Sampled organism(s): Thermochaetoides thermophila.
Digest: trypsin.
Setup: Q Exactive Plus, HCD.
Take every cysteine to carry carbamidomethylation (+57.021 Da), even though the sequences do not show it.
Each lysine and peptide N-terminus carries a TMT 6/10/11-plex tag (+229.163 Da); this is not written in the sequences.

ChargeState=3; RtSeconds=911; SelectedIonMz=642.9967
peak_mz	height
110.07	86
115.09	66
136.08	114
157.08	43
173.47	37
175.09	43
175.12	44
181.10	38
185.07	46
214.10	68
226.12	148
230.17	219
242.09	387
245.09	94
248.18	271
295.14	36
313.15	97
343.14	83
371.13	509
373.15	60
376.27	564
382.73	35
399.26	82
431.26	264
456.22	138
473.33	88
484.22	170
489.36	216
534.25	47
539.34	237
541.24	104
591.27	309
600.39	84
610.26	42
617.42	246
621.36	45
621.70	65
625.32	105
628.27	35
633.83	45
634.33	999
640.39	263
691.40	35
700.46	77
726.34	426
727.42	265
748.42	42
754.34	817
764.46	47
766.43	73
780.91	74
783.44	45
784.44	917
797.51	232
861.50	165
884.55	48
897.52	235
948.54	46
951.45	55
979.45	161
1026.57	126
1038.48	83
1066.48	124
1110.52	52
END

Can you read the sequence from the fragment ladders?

Charge 3+ and m/z 642.9967 put the neutral mass of the precursor at 1925.968 Da.

y ladder from the C-terminus, baseline water + proton = 19.018:
y1 376.27: +357.25 = K(+229.16)
y2 489.36: +113.09 = L/I
y3 617.42: +128.06 = Q
y4 764.46: +147.04 = M(+15.99)
y5 861.50: +97.04 = P
y6 948.54: +87.04 = S
MH+ - last y ion: 978.44 = a gap that this step does not resolve

b series | from N-terminus | start H+ (1.007):
b 534.25: +533.24 = a gap that this step does not resolve
b 591.27: +57.02 = G
b 754.34: +163.07 = Y
b 979.45: +225.11 = a gap that could be P + Q
b 1066.48: +87.03 = S

Putting the steps together: {533.24}GY{225.11}SPM(ox)QLK. This is not a full sequence. L = Leu or Ile.

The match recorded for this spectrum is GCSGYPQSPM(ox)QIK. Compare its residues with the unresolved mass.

Gap 533.24 -> (tmt)-GC(cam)S (533.247)
Gap 225.11 -> PQ (225.111)
The whole peptide comes to 1925.974 Da, against 1925.968 measured.

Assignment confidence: almost certain, 99%
Assignments:
b5: 754.34
y1: 376.27
a5: 726.34
b4: 591.27
y5 2+: 431.26
y3: 617.42
y5-CH4SO: 797.51
intact tag: 230.17
y2: 489.36
y5: 861.50
b7: 979.45
b8: 1066.48
imm Y: 136.08
int(PQS): 313.15
y3-NH3: 600.39
a8: 1038.48
y5-CH4SO 2+: 399.26
y4-CH4SO: 700.46
int(PM(ox)Q): 373.15
a7: 951.45
y4: 764.46
b3: 534.25
y6: 948.54
int(PQS-H2O): 295.14
y4 2+: 382.73